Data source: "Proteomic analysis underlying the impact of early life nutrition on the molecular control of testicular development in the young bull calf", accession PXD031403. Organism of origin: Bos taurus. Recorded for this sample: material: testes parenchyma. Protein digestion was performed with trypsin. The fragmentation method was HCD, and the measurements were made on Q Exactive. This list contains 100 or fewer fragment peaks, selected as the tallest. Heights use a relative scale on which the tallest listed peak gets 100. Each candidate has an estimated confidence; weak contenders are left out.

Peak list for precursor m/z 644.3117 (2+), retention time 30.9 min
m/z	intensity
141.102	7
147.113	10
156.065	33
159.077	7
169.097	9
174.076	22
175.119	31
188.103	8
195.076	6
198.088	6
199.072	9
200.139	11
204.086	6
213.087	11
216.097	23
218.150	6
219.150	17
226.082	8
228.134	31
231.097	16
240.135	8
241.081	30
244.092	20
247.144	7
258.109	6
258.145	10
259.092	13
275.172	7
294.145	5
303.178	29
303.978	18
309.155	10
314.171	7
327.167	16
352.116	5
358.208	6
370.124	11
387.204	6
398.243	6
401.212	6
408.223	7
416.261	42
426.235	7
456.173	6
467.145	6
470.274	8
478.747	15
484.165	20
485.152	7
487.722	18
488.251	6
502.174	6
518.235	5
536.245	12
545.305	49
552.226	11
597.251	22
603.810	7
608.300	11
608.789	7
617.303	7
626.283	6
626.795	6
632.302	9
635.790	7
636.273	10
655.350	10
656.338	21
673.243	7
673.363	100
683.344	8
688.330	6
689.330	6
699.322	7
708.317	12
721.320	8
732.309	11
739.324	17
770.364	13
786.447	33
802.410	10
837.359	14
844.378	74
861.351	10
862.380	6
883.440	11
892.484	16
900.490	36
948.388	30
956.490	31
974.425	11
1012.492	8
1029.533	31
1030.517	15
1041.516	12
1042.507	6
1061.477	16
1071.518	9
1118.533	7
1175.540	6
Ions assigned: 175.12 y1 +R; 303.18 y2 +Q; 416.26 y3 +I; 545.31 y4 +E; 673.36 y5 +Q; 786.45 y6 +I; 900.49 y7 +N; 1029.53 y8 +E; 259.09 b2 +EE; 502.17 b4 +EN; 655.35 y5-H2O; 656.34 y5-NH3; 241.08 b2-H2O; 370.12 b3-H2O; 484.17 b4-H2O; 485.15 b4-NH3; 597.25 b5-H2O; 231.10 a2
Best hit: EEENIQEIQR - 99%
Molecular formula: C52H86N16O22 | Theoretical neutral mass: 1286.6103 Da | Share of listed intensity explained: 35% | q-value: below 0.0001 | Taxon: Bos taurus